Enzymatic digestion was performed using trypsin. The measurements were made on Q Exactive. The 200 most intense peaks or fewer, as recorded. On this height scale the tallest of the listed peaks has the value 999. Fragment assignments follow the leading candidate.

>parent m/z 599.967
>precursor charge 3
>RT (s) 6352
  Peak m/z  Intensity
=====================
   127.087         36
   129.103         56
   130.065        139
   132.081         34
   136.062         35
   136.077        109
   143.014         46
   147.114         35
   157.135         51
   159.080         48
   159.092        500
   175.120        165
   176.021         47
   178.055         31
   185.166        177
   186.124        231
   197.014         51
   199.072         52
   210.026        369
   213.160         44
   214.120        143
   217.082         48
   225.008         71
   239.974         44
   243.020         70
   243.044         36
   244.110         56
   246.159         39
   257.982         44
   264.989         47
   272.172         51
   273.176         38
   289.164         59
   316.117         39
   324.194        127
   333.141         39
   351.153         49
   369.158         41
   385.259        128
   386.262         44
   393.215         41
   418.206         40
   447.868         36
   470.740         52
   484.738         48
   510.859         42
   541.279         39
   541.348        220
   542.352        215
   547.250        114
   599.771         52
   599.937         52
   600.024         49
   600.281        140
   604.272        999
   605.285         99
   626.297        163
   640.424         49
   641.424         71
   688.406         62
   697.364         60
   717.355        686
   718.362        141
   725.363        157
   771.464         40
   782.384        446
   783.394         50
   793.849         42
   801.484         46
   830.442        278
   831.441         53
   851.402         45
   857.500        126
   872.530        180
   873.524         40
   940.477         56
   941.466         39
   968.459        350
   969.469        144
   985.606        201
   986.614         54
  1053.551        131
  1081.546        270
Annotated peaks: y1 +R (175.12), y2 +N (289.16), y3 +E (418.21), y4 +E (547.25), y5 +G (604.27), y6 +I (717.36), y7 +L (830.44), b6 (626.30), b7 +V (725.36), b8 +G (782.38), b9 +W (968.46), b9++ (484.74), b10 +L (1081.55), b10++ (541.28), a7 (697.36), a10 (1053.55), int. GW (244.11), int. GEE (316.12), Imm-W (159.09), y6 M+1 (718.36), b8 M+1 (783.39), y7 M+1 (831.44), b9 M+1 (969.47)
Candidate: DREPGAVGWLIGEENR (99%)
Modifications: none
Calculated monoisotopic mass: 1796.8806 Da
Matched intensity: 52%
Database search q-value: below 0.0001
Order not fixed by the main ion series: D1-A6